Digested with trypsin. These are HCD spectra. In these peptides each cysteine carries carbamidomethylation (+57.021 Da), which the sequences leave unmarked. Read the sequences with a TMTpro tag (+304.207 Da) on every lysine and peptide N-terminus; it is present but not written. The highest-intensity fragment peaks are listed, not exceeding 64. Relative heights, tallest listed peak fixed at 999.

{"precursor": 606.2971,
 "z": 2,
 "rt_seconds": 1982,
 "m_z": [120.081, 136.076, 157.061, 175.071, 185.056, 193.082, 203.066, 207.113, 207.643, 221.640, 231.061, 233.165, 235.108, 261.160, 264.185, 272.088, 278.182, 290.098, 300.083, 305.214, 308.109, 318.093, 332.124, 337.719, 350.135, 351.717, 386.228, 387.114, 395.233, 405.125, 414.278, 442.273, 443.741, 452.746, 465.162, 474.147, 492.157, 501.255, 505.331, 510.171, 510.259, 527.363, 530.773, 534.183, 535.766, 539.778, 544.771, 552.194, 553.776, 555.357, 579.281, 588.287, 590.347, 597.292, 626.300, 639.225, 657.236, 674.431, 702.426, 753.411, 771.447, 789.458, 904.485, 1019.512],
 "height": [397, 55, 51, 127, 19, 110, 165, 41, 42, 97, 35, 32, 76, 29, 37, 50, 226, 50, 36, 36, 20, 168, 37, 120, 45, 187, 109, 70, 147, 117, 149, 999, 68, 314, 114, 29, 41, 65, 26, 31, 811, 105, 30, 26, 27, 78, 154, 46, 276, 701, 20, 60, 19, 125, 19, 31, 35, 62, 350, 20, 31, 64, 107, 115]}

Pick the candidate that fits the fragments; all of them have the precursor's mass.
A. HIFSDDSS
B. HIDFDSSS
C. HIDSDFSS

A, namely HIFSDDSS. The number of matched b and y ions is 14 for A, 7 for B and 7 for C.

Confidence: high
Peak assignments:
ion	m/z
imm F	120.081
y2-H2O	175.071
int. SD-H2O	185.056
y2	193.082
int. SD	203.066
int. FS-CO	207.113
int. DD	231.061
int. IF-CO	233.165
int. FS	235.108
int. IF	261.160
y3-H2O	290.098
int. SDD-H2O	300.083
cleaved tag	305.214
y3	308.109
int. SDD	318.093
int. FSD-H2O	332.124
int. FSD	350.135
b4-H2O^2	386.228
b4^2	395.233
y4-H2O	405.125
a1	414.278
b1	442.273
b5-H2O^2	443.741
b5^2	452.746
int. FSDD	465.162
y5-H2O	492.157
b6-H2O^2	501.255
y5	510.171
b6^2	510.259
a2	527.363
b7-H2O^2	544.771
b7^2	553.776
b2	555.357
parent-H2O^2	597.292
y6-H2O	639.225
y6	657.236
a3	674.431
b3	702.426
b4-H2O	771.447
b4	789.458
b5	904.485
b6	1019.512